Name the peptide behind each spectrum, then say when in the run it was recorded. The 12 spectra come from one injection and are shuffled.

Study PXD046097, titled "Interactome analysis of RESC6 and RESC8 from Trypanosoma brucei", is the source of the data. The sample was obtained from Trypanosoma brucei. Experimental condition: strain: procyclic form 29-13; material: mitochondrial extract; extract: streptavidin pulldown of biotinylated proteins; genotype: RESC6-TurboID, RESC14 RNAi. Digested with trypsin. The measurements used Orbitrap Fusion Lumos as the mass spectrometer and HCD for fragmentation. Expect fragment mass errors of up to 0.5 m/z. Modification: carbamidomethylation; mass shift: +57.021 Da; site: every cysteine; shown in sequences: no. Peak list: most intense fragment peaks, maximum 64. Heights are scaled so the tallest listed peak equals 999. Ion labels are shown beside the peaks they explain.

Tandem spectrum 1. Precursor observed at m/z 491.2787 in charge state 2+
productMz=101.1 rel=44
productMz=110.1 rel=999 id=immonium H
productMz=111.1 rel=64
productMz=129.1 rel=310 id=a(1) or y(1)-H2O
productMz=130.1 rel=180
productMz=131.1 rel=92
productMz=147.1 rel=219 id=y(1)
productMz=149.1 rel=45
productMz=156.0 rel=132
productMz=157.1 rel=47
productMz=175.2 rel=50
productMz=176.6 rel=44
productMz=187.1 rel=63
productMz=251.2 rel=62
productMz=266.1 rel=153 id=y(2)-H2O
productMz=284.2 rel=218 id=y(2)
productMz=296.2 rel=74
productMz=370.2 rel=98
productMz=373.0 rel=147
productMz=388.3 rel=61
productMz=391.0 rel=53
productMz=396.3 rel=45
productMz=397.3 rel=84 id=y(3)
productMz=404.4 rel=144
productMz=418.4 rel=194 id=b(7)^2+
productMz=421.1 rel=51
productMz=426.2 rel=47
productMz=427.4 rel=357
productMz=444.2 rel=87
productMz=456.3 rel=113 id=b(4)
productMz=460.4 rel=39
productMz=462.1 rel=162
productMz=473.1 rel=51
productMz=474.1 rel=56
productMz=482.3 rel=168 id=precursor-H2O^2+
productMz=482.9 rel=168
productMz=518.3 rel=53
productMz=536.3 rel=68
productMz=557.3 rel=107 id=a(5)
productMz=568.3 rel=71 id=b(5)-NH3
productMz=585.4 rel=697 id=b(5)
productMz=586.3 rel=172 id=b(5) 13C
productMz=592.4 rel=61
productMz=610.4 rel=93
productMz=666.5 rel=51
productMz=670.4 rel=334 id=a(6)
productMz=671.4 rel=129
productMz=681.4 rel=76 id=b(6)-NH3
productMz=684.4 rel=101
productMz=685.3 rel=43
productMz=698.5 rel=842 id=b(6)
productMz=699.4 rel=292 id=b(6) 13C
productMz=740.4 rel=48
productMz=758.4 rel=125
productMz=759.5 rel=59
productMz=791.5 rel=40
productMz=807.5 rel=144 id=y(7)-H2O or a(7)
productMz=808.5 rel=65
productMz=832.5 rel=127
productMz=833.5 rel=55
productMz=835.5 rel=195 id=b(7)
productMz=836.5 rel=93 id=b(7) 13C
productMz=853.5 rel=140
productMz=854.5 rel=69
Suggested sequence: RVAEELHK
Confidence in the match: confident, 99%
Recorded at 19.5 min

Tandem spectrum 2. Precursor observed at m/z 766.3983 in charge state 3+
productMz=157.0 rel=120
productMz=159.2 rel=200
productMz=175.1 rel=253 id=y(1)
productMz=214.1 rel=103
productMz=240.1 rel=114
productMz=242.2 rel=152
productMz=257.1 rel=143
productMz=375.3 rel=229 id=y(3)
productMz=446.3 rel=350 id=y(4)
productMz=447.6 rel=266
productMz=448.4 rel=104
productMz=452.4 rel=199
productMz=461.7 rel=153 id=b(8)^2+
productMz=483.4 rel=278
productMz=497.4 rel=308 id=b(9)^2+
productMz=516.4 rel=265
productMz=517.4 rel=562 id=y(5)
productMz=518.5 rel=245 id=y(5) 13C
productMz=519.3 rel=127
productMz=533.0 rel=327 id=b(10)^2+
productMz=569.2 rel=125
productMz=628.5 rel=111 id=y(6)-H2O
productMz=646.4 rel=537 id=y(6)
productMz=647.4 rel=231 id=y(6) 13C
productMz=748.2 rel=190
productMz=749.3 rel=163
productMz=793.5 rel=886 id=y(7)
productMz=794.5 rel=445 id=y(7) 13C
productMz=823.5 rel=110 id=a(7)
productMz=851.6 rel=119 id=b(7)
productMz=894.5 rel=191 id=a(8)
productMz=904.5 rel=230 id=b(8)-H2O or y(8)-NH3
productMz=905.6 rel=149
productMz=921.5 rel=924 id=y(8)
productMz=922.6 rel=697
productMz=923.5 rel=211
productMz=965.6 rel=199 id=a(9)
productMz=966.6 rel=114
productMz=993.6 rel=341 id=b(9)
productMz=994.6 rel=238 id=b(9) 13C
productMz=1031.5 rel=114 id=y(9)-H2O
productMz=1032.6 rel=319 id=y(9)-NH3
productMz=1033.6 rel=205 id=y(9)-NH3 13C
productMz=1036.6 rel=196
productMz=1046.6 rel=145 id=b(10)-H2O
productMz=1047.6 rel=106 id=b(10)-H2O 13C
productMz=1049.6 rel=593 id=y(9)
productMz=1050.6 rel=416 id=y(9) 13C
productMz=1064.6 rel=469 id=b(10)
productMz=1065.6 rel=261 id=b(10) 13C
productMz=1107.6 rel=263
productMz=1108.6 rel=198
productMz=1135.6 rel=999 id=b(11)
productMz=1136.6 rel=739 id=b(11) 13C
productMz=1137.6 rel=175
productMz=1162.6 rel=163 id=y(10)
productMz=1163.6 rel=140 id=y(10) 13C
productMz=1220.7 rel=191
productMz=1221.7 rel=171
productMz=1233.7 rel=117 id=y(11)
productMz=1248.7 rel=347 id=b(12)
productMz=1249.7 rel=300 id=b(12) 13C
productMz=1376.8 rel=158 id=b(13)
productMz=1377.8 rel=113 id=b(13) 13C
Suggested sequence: VDADRFFAAAALQQFEAASIR
Confidence in the match: confident, 99%
Recorded at 72.6 min

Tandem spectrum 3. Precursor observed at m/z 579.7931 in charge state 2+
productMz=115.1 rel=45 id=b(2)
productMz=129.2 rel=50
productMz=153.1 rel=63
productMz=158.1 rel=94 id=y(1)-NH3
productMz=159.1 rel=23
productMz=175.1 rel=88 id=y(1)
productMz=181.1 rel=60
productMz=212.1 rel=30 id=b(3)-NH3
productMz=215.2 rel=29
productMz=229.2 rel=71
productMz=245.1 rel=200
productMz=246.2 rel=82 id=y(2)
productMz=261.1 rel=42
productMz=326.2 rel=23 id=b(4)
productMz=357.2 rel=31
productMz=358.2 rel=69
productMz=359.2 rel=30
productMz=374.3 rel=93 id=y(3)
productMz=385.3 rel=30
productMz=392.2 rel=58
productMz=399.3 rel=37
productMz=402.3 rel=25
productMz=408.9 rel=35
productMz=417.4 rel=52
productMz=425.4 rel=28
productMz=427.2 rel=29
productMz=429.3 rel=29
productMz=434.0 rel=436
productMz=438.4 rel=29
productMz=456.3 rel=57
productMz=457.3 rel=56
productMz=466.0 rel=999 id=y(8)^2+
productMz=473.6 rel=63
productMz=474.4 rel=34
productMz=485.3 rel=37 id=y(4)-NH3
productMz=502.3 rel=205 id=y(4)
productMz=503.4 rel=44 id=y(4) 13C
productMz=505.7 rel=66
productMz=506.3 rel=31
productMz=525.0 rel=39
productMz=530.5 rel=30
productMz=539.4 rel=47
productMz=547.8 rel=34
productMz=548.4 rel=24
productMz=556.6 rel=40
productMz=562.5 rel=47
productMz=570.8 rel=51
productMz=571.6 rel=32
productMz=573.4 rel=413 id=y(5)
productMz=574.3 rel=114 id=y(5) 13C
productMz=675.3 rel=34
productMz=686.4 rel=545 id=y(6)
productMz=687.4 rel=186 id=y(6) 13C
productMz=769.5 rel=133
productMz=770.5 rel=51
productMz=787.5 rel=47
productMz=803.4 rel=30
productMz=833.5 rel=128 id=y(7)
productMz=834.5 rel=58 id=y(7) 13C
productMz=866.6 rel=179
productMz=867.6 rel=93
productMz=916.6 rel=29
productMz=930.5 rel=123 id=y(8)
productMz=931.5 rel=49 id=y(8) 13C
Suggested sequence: GGNPM[Oxidation]LAQQAR
Confidence in the match: probable, 90%
Recorded at 22.2 min

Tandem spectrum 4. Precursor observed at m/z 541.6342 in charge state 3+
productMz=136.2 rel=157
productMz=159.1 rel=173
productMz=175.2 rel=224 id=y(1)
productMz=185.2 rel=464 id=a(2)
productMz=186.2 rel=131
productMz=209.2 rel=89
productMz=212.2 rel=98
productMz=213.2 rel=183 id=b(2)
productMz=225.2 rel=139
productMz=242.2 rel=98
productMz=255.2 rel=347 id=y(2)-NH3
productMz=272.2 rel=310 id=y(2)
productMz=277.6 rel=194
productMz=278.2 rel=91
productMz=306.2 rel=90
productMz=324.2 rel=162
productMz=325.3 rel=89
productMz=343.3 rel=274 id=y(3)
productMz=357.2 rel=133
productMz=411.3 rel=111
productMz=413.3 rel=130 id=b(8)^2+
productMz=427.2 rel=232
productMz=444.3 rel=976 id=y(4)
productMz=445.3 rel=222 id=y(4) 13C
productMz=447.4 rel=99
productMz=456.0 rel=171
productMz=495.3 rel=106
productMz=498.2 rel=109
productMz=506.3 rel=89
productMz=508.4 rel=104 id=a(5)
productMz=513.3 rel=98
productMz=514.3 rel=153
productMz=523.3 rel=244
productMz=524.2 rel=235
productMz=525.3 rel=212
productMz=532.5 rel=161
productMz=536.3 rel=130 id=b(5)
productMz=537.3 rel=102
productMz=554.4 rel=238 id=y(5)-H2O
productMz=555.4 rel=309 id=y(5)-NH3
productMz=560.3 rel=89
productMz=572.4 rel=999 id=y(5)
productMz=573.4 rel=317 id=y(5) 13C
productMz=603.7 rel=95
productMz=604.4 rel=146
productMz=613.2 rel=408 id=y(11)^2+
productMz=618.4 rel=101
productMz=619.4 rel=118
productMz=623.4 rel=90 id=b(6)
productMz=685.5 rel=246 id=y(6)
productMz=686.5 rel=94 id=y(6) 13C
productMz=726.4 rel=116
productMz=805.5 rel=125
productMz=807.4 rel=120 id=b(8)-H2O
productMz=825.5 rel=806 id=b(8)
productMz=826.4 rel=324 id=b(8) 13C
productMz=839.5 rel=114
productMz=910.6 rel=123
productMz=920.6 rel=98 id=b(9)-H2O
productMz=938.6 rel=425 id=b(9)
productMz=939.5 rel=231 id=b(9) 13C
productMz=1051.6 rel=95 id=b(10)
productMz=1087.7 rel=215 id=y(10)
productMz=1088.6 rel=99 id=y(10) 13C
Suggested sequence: LVSVHSSDILQTAPR
Confidence in the match: confident, 99%
Recorded at 40.8 min

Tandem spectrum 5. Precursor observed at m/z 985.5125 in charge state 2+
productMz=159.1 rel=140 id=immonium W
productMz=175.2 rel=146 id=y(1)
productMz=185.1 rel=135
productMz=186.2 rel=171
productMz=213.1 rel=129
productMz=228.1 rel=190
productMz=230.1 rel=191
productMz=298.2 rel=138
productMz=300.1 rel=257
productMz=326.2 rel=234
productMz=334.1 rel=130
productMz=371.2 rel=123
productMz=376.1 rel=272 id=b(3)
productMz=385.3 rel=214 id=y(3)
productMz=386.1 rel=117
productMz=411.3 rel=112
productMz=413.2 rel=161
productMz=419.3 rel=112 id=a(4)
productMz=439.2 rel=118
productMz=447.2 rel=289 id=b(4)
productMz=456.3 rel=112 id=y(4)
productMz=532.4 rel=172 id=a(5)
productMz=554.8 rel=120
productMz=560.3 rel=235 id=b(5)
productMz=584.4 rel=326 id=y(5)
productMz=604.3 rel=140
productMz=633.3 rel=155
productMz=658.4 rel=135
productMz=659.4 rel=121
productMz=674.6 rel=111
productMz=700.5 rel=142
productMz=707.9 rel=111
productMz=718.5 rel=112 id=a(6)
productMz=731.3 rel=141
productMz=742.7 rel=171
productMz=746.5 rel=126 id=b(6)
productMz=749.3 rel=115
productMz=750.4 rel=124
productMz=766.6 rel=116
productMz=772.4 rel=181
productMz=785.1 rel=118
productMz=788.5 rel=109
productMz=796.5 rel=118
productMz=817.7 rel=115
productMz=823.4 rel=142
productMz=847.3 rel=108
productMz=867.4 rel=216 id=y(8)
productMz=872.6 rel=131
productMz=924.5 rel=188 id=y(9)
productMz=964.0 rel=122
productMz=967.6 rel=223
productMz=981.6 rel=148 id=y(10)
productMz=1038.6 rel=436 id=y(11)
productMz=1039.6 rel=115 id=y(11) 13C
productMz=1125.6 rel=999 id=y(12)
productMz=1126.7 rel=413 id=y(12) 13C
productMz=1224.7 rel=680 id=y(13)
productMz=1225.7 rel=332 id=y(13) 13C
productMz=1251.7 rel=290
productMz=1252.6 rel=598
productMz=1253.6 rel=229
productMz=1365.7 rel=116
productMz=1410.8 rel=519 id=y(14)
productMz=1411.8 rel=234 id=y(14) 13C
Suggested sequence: LFDALWVSGGGPADQAPLR
Confidence in the match: confident, 99%
Recorded at 66.7 min

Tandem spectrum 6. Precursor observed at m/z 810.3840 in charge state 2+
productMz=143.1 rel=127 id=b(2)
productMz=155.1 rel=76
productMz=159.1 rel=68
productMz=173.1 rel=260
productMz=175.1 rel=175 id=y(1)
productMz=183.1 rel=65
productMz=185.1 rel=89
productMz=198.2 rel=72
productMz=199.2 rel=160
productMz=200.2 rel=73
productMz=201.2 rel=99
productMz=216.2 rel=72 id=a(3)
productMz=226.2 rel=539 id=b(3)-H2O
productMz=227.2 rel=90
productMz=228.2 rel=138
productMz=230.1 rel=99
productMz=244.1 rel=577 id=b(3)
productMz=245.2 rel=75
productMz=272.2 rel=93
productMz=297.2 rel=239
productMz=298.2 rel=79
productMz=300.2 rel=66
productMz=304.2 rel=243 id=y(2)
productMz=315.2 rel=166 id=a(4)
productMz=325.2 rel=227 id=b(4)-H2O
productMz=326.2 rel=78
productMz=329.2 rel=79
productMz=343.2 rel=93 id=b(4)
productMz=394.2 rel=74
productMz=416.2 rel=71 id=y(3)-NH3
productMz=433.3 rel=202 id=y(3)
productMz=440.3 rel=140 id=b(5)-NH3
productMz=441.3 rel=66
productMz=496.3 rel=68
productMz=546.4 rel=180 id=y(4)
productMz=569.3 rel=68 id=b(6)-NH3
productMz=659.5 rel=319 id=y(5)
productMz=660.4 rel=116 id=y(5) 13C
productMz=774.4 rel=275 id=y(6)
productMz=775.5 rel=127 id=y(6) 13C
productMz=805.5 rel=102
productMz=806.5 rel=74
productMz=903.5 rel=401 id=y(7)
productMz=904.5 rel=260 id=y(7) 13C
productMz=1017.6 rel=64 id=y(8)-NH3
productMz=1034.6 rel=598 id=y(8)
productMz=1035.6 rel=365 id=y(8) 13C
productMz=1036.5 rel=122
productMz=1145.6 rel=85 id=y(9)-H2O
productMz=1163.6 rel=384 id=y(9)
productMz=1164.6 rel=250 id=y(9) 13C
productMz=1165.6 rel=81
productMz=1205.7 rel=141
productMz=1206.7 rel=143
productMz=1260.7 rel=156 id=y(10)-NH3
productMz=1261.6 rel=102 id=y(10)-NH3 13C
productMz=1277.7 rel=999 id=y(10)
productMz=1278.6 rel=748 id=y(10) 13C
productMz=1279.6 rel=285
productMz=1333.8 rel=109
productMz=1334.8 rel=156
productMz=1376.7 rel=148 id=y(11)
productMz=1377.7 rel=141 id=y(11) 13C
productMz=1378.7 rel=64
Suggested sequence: AATVNEMEDLLEER
Confidence in the match: confident, 99%
Recorded at 57.2 min

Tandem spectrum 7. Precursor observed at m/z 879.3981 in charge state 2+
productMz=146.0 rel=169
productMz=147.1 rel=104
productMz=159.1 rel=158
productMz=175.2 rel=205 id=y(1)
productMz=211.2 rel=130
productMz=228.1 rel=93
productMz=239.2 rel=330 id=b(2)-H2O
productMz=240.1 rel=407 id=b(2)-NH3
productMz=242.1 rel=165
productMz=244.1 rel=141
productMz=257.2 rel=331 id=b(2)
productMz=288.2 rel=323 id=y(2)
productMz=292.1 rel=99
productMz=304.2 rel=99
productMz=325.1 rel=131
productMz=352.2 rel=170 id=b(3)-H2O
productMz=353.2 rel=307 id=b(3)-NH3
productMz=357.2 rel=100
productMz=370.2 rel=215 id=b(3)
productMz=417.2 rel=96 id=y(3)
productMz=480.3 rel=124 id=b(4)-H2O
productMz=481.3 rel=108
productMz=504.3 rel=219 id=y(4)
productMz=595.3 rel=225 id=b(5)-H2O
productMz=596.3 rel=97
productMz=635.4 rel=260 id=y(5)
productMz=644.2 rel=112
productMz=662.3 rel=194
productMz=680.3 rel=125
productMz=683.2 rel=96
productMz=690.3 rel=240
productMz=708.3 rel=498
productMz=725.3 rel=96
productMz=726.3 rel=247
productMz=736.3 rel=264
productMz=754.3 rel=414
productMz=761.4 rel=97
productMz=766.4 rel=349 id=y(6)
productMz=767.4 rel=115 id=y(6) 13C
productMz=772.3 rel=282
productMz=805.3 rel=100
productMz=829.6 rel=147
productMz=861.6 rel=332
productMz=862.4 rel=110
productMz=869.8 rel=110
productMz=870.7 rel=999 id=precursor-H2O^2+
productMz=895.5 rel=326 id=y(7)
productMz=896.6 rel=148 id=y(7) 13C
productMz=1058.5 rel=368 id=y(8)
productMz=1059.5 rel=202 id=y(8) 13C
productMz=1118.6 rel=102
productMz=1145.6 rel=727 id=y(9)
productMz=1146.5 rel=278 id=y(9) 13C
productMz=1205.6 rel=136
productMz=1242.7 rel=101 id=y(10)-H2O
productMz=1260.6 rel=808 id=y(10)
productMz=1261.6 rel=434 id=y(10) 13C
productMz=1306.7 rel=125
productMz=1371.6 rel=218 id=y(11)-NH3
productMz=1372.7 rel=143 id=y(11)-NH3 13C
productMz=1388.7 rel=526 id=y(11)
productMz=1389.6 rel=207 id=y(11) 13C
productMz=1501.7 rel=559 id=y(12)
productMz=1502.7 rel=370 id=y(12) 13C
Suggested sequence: QQLQDSYEMMSELR
Confidence in the match: confident, 99%
Recorded at 51.2 min

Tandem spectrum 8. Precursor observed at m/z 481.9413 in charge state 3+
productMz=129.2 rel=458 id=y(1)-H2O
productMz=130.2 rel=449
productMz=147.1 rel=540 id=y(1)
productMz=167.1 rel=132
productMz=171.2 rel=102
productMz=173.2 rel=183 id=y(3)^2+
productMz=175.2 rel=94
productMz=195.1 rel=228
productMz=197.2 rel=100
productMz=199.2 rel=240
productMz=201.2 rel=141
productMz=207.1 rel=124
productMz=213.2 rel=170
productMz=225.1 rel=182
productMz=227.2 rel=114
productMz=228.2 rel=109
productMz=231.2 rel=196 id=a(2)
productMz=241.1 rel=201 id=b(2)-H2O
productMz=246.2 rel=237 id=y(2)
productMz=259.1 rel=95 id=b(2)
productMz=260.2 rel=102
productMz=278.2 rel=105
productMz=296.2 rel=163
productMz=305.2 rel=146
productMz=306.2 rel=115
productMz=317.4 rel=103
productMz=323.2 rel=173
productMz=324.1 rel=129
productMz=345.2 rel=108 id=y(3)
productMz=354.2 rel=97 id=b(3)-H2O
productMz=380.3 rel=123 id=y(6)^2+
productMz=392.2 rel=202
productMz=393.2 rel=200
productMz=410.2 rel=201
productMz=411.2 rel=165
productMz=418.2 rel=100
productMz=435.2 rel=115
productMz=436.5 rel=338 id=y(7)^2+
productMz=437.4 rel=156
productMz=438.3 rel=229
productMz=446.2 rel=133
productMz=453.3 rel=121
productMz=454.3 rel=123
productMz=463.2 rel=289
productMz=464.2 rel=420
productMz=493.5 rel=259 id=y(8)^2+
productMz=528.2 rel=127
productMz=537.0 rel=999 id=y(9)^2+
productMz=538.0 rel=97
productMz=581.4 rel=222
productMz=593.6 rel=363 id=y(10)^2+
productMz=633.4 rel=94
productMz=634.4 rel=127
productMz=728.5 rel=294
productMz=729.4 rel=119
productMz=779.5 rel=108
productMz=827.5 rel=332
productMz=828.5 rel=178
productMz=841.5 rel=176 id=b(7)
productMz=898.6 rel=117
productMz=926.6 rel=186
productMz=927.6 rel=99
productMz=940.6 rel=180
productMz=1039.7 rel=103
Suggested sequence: EELSLIREEVVK
Confidence in the match: confident, 99%
Recorded at 46.4 min

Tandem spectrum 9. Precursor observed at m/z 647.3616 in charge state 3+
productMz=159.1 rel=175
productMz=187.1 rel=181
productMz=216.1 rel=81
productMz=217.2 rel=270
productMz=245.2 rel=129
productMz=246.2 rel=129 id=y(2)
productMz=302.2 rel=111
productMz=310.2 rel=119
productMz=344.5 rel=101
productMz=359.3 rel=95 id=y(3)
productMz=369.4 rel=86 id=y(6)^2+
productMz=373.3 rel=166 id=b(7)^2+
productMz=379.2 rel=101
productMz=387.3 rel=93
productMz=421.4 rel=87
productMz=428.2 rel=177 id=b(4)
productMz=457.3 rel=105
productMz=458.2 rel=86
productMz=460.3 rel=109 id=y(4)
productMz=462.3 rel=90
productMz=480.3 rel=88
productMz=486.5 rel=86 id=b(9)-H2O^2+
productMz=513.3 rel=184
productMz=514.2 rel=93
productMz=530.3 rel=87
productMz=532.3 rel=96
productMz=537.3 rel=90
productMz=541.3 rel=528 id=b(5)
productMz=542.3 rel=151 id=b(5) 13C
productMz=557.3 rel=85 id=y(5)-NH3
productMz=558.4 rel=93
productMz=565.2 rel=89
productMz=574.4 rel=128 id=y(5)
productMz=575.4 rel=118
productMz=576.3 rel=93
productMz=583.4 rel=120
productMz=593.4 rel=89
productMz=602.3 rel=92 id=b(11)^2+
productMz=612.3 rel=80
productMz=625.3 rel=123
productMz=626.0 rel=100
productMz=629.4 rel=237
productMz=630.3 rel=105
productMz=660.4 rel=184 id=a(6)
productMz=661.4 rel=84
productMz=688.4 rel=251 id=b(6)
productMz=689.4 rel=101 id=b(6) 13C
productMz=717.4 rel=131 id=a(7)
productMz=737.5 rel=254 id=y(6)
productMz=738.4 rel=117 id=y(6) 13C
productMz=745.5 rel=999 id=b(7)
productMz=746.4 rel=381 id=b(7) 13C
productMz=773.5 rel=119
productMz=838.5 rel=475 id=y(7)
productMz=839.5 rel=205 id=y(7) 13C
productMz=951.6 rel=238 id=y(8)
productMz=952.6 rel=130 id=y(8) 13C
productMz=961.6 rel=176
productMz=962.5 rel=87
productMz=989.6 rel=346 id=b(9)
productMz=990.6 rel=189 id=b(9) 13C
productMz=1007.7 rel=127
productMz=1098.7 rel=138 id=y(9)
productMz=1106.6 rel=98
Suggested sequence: RAEAIFGPFLTYNTLVK
Confidence in the match: confident, 99%
Recorded at 65.8 min

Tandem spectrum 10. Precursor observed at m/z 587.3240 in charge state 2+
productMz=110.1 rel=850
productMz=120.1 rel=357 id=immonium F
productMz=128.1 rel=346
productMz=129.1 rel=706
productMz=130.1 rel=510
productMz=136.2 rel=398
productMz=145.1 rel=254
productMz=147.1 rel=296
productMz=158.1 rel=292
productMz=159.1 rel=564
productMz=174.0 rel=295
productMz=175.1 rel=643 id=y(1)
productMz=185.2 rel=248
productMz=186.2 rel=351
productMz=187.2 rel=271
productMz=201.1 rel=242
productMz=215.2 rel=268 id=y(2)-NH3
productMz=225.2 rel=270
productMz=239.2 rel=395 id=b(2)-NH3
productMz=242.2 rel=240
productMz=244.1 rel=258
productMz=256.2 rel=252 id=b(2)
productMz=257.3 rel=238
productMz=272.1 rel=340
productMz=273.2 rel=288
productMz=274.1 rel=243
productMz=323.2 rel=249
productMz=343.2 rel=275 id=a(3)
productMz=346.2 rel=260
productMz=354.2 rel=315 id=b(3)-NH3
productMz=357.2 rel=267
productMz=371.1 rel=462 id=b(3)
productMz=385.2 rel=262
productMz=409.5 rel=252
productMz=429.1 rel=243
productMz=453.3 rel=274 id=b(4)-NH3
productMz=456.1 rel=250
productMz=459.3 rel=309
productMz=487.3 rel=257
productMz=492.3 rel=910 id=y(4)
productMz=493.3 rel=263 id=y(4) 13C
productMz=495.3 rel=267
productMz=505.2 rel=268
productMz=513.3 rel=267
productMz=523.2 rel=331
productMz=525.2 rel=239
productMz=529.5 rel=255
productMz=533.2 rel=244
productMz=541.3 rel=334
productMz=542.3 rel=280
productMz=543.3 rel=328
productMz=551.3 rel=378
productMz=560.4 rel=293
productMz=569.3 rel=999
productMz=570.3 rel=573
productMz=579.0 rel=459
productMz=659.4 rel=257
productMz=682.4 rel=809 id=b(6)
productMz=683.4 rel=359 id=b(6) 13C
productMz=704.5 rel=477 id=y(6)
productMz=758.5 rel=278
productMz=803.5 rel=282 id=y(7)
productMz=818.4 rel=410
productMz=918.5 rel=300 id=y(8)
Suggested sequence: VRDVPDLFGR
Confidence in the match: confident, 99%
Recorded at 45.2 min

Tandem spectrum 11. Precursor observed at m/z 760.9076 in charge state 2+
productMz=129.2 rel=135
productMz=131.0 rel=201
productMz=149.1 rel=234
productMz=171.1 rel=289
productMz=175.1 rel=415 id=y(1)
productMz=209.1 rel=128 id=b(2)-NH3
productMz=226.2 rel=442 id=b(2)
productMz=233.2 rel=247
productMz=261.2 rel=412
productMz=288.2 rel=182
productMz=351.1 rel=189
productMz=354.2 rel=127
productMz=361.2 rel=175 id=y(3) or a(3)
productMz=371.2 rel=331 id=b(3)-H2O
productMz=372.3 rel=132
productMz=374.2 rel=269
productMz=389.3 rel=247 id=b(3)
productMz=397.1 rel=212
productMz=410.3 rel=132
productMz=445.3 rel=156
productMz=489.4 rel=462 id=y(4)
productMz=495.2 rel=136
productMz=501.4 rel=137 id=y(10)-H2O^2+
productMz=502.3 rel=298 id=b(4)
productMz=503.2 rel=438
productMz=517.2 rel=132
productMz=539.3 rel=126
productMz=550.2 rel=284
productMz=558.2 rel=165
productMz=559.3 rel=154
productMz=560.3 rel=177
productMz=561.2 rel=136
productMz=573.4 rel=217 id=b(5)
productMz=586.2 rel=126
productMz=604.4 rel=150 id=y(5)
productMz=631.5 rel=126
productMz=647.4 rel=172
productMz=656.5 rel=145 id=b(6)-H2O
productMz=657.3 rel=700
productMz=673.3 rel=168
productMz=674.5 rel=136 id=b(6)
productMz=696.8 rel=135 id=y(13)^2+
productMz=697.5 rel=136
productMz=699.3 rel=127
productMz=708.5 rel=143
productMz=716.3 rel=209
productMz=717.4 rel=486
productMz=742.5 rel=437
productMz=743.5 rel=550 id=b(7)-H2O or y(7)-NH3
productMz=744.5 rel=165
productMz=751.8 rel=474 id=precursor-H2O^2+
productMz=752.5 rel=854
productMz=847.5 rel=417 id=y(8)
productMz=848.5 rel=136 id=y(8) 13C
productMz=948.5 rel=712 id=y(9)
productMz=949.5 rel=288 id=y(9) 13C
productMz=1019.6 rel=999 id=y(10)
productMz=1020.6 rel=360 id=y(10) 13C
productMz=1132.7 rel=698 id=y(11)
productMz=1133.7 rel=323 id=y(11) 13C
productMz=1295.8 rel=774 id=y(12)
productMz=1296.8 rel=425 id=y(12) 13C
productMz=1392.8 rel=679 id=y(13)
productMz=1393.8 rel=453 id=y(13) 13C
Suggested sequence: KPYLATSGVDQSVR
Confidence in the match: confident, 99%
Recorded at 31.1 min

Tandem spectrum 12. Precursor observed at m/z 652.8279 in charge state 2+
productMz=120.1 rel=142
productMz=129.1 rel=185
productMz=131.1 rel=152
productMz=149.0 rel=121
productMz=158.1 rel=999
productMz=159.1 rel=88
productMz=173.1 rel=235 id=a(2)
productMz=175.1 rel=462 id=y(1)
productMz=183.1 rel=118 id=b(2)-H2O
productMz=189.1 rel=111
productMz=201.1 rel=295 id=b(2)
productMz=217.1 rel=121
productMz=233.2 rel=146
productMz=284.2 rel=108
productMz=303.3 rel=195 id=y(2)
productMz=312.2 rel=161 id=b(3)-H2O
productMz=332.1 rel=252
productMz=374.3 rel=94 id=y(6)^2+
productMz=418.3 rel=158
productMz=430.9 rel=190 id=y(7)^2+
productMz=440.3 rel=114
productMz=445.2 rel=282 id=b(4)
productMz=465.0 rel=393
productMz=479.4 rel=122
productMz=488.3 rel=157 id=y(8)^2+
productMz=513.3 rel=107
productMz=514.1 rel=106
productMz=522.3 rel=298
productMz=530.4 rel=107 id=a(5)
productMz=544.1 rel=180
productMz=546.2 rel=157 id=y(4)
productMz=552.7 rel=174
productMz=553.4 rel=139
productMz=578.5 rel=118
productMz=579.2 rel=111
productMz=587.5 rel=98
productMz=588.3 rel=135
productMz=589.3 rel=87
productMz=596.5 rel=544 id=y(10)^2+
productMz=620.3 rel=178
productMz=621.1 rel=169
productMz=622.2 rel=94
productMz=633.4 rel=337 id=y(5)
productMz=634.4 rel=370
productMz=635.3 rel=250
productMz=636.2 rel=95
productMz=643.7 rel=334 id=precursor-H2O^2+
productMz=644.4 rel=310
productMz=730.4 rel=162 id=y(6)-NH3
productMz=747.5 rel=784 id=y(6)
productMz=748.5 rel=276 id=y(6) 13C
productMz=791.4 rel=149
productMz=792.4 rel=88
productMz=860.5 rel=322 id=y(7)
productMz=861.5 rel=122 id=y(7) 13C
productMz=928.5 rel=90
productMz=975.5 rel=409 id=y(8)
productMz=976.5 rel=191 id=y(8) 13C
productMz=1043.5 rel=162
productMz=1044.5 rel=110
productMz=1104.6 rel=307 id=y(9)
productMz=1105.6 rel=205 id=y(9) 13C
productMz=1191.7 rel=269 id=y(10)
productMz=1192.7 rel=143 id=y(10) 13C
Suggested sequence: LSEDINSNEKR
Confidence in the match: confident, 99%
Recorded at 22.0 min